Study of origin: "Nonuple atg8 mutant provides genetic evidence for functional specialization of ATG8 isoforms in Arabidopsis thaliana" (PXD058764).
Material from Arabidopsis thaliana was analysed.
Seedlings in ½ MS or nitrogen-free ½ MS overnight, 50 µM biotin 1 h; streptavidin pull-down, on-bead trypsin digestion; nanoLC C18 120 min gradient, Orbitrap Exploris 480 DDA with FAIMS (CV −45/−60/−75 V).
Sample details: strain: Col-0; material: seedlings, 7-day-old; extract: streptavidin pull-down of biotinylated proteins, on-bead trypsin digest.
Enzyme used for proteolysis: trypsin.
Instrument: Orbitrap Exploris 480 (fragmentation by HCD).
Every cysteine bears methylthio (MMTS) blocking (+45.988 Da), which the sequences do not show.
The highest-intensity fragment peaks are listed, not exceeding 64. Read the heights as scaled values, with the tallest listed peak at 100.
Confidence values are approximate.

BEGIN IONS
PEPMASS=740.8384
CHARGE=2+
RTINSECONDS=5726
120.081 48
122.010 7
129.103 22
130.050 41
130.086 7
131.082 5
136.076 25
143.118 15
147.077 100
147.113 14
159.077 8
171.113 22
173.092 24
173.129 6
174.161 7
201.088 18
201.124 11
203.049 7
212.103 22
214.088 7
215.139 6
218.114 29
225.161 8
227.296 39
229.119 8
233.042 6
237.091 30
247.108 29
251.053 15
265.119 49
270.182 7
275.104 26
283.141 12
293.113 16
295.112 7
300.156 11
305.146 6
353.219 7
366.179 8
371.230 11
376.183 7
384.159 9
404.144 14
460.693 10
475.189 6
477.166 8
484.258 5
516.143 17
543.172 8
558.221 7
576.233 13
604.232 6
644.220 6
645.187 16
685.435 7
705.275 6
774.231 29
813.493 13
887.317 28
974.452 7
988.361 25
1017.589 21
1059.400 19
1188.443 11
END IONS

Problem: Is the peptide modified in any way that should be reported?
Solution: Modifications to report: none.

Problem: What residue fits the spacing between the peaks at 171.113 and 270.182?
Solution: gap=99.069; residue=valine (V); residue mass=99.068

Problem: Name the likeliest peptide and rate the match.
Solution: GLVTMEDVEMASAQ
ID confidence: 99%
Not ruled out: none found

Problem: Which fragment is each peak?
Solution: 130.05 y1-NH3, 143.12 a2, 147.08 y1, 171.11 b2, 201.09 y2-NH3, 218.11 y2, 270.18 b3, 305.15 y3, 353.22 b4-H2O, 371.23 b4, 376.18 y4, 475.19 int(MEDV), 477.17 int(TMED), 484.26 b5-H2O, 974.45 b9